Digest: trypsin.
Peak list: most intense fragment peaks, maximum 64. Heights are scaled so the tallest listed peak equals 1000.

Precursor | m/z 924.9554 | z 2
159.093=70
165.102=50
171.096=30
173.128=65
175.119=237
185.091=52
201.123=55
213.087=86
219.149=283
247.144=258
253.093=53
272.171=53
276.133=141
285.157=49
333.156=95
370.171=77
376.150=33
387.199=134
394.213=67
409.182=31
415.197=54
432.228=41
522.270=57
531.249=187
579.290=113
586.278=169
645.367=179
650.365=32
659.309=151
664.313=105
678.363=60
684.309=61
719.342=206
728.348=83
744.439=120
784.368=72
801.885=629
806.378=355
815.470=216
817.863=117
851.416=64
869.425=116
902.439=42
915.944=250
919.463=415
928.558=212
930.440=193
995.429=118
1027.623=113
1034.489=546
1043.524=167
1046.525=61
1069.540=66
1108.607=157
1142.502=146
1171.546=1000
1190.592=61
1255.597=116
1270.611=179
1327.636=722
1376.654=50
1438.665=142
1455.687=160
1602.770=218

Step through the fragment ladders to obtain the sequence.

The 2+ precursor at m/z 924.9554 corresponds to a neutral mass of 1847.896 Da.

y fragments, read from the C-terminus, starting with one water and one proton (19.018):
y1 175.119: +156.101 = R
y3 387.199: +212.080 = a gap that fits D + P (order open)
y5 531.249: +144.050 = a gap that fits G + S (order open)
y6 659.309: +128.060 = Q
y7 806.378: +147.069 = F
y8 919.463: +113.085 = L/I
y9 1034.489: +115.026 = D
y10 1171.546: +137.057 = H
y11 1270.611: +99.065 = V
y12 1327.636: +57.025 = G
y13 1455.687: +128.051 = Q
y14 1602.770: +147.083 = F
MH+ minus the last y ion: 246.13 = a gap that fits F + V (order open)

Series: b; read from: N-terminus; start: a proton (1.007):
b2 247.144: +246.137 = a gap that fits F + V (order open)
b3 394.213: +147.069 = F
b4 522.270: +128.057 = Q
b5 579.290: +57.020 = G
b6 678.363: +99.073 = V
b8 930.440: +252.077 = a gap that fits D + H (order open)
b9 1043.524: +113.084 = L/I
b10 1190.592: +147.068 = F

Reading, N- to C-terminus: {246.137}FQGVHDLFQ{144.050}{212.080}R (unresolved stretches are given as masses). Read L as L or I.

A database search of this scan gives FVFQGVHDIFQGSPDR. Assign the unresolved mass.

FV weighs 246.137, for the gap of 246.137.
GS weighs 144.053, for the gap of 144.050.
PD weighs 212.080, for the gap of 212.080.
Total: 1847.895 Da calculated, 1847.896 Da from the precursor.

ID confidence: 99%
Interpreted peaks: 1171.546 -> y10, 1327.636 -> y12, 801.885 -> y14(2+), 1034.489 -> y9, 919.463 -> y8, 806.378 -> y7, 219.149 -> a2, 247.144 -> b2, 915.944 -> precursor-18(2+), 175.119 -> y1, 1602.770 -> y14, 719.342 -> y13-18(2+), 930.440 -> b8, 531.249 -> y5, 1270.611 -> y11, 586.278 -> y10(2+), 1043.524 -> b9, 1455.687 -> y13, 659.309 -> y6, 1438.665 -> y13-17, 276.133 -> int(FQ), 387.199 -> y3, 579.290 -> b5, 664.313 -> y12(2+), 333.156 -> int(FQG), 213.087 -> int(PD), 728.348 -> y13(2+), 370.171 -> y3-17, 394.213 -> b3, 851.416 -> y15(2+), 1190.592 -> b10, 678.363 -> b6, 522.270 -> b4, 253.093 -> int(HD), 185.091 -> int(SP), 285.157 -> int(QGV), 902.439 -> y8-17, 650.365 -> a6, 409.182 -> int(GVHD)